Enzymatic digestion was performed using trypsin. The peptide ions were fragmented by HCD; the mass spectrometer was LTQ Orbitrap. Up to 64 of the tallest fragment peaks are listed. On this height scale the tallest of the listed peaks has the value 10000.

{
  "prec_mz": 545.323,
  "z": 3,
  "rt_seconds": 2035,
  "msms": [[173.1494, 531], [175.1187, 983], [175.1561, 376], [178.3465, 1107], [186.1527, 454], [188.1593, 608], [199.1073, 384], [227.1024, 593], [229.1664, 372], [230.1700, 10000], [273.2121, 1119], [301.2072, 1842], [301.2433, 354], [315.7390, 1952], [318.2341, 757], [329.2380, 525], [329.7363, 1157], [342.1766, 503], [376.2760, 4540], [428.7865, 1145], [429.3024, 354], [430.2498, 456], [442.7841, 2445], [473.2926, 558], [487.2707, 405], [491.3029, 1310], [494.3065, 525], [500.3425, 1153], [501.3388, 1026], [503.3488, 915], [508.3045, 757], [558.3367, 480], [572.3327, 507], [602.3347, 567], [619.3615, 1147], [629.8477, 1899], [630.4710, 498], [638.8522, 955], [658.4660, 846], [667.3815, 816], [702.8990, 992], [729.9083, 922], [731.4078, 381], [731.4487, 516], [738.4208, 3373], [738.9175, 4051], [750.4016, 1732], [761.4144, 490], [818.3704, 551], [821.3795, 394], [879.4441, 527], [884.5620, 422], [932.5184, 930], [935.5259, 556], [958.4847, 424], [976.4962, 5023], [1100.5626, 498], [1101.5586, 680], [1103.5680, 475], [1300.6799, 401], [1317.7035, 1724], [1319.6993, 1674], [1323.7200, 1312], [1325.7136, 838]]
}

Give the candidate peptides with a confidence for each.
[TMT6plex]-AK[TMT6plex]PEMQDK[TMT6plex]
P(correct): 99%
Alternative assignments: -

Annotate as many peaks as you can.
230.1700: tag ion
273.2121: a1
301.2072: b1
329.7363: b2²⁺
376.2760: y1
442.7841: b4²⁺
473.2926: y2-H2O
491.3029: y2
508.3045: b5²⁺
572.3327: b6²⁺
602.3347: y3-NH3
619.3615: y3
629.8477: b7²⁺
630.4710: a2
658.4660: b2
667.3815: y7²⁺
750.4016: y4
879.4441: y5
884.5620: b4
958.4847: y6-H2O
976.4962: y6

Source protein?
Intersectin-1 (Itsn1, Q9Z0R4, Mus musculus), residues 695 to 702.